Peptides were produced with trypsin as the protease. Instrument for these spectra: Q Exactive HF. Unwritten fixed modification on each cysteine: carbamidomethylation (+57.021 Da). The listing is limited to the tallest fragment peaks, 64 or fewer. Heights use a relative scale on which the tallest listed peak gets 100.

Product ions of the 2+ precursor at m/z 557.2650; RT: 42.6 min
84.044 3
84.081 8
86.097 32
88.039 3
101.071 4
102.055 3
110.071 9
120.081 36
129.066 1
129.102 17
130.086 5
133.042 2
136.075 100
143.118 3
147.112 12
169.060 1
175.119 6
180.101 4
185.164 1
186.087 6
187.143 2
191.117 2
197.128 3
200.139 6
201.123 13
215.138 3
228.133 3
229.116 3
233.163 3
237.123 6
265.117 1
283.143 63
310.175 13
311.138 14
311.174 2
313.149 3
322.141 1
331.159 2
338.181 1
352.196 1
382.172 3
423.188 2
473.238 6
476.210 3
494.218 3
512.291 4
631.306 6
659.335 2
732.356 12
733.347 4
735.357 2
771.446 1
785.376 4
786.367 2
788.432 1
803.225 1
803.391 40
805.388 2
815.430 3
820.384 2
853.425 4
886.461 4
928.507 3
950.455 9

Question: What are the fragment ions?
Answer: immonium K-NH3 = 84.081; immonium F = 120.081; y1-H2O+ = 129.102; y1-NH3+ = 130.086; immonium Y = 136.075; y1+ = 147.112; a2+ = 283.143; y2+ = 310.175; b2+ = 311.138; internal SAY = 322.141; internal ATSA = 331.159; b3+ = 382.172; internal TSAY = 423.188; y3+ = 473.238; y5+ = 631.306; y6+ = 732.356; y7-H2O+ = 785.376; y7-NH3+ = 786.367; y7+ = 803.391; y8+ = 950.455

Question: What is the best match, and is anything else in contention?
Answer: YFATSAYYK (secure)

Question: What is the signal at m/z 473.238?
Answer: The ion at m/z 473.238 is y3+, corresponding to the last 3 residues (YYK), charge 1+.